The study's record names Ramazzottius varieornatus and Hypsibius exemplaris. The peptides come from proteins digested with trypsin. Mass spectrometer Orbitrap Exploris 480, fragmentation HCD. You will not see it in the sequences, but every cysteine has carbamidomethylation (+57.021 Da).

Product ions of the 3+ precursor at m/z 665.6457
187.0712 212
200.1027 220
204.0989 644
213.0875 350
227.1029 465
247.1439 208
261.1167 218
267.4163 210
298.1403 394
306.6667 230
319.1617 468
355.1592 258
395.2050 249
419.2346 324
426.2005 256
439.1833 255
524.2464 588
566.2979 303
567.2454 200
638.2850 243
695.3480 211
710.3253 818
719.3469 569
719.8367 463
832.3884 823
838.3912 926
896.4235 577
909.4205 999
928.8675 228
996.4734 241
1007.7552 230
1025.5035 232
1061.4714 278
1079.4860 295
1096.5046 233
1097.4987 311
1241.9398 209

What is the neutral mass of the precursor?
1993.915 Da; that is (m/z − 1.00728) times 3.

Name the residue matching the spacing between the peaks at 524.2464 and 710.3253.
The residue mass of tryptophan (W) is 186.0793, which matches the gap of 186.0789.

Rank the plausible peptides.
AVSHEWQASTKPDPEAGAN (prob. 0.99)

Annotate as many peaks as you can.
y2+ = 204.10; y3+ = 261.12; b4+ = 395.21; b5+ = 524.25; b6+ = 710.33; b7+ = 838.39; b8+ = 909.42; b10+ = 1097.50; b13++ = 719.35; b15++ = 832.39; b17++ = 896.42; y2-NH3+ = 187.07; b10-H2O+ = 1079.49; internal QA = 200.10; internal PD = 213.09; internal PE = 227.10; internal PEA = 298.14; internal PEAG = 355.16; internal PEAGA = 426.20; internal PDPE = 439.18

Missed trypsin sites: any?
None were missed.

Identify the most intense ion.
m/z 909.4205 is identified as b8+, representing the first 8 residues (AVSHEWQA), charge 1+.

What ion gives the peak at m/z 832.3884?
The signal at m/z 832.3884 is annotated b15++: the first 15 residues (AVSHEWQASTKPDPE), charge 2+.